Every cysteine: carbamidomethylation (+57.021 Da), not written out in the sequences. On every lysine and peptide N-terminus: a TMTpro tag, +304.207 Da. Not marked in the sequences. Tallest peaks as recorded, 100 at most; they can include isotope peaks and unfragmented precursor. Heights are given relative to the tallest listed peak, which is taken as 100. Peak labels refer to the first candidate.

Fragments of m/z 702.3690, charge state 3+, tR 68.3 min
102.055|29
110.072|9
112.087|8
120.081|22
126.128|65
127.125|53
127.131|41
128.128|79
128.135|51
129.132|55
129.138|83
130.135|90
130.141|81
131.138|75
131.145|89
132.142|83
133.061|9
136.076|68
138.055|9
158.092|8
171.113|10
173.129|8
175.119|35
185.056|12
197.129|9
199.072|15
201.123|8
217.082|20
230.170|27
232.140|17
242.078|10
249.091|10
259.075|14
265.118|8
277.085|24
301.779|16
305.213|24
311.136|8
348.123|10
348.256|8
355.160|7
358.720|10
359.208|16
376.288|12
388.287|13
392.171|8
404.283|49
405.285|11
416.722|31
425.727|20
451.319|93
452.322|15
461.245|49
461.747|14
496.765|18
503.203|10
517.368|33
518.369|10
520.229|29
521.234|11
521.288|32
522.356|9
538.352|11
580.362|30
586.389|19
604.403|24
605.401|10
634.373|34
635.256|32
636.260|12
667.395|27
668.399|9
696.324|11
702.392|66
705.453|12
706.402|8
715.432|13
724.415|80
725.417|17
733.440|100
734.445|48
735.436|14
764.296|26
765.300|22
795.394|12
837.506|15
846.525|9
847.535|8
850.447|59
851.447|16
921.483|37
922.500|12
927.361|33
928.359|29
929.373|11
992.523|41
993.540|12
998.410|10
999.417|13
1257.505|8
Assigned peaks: 451.319 y1 +K | 580.362 y2 +E | 667.395 y3 +S | 724.415 y4 +G | 837.506 y5 +L | 521.288 b2 +TD | 634.373 b3 +I | 850.447 b5 +TD | 921.483 b6 +A | 992.523 b7 +A | 706.402 y4-H2O | 348.123 int(AM[Oxidation]E) | 102.055 E immonium | 305.213 intact tag | 126.128 tag reporter | 127.125 tag reporter | 127.131 tag reporter | 128.128 tag reporter | 128.135 tag reporter | 129.132 tag reporter | 129.138 tag reporter | 130.135 tag reporter | 130.141 tag reporter | 131.138 tag reporter | 131.145 tag reporter | 132.142 tag reporter | 452.322 y1 isotope | 668.399 y3 isotope | 725.417 y4 isotope | 851.447 b5 isotope
Sequences that fit:
1) TDITDAAM[Oxidation]ELGSEK - 0.99
Chemical formula: C76[13C]14H151N17[15N]4O33S | Precursor mass error: -0.2 ppm | Species: Arabidopsis thaliana | Residues the ladder does not order: T1-D2, T4-D5, M8-E9

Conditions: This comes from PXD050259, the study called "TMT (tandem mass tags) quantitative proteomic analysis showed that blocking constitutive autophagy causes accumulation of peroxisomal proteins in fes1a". The analysed material came from Arabidopsis thaliana. Recorded for this sample: material: seedlings; medium: MS solid medium. Cleavage enzyme: trypsin. Instrument: Q Exactive HF, HCD.